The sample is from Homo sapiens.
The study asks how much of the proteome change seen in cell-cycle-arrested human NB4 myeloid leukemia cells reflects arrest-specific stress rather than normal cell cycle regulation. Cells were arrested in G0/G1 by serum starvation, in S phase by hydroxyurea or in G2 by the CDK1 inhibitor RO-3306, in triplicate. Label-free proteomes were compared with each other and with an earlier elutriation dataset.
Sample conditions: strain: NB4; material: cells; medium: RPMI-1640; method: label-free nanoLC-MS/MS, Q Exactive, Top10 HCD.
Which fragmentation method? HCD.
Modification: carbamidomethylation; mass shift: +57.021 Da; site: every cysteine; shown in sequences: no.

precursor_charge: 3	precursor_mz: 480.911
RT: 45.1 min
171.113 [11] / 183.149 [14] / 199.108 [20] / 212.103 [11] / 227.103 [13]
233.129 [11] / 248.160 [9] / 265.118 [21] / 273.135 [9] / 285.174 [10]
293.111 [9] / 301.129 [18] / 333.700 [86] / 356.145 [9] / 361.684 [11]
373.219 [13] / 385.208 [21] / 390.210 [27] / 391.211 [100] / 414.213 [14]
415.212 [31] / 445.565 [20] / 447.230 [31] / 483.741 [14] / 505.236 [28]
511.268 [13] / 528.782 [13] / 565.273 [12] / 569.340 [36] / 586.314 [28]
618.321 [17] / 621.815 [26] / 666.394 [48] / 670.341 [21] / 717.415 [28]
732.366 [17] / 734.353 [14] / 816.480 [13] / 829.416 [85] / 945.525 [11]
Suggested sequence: TPIYHPNIDSAGR (almost certain, 99%)
PTMs: none
Molecular formula: C63H97N19O20
Bond coverage: 9 of 12
Source protein: Ubiquitin-conjugating enzyme E2 T (UBE2T, Q9NPD8)
Species: Homo sapiens
Order not fixed by the main ion series: S10-R13
What each peak is:
390.210 → y4
505.236 → y5
618.321 → y6
732.366 → y7
829.416 → y8
415.212 → y8++
483.741 → y9++
565.273 → y10++
621.815 → y11++
670.341 → y12++
447.230 → y12+++
199.108 → b2
171.113 → a2
414.213 → internal IYH
511.268 → internal PIYH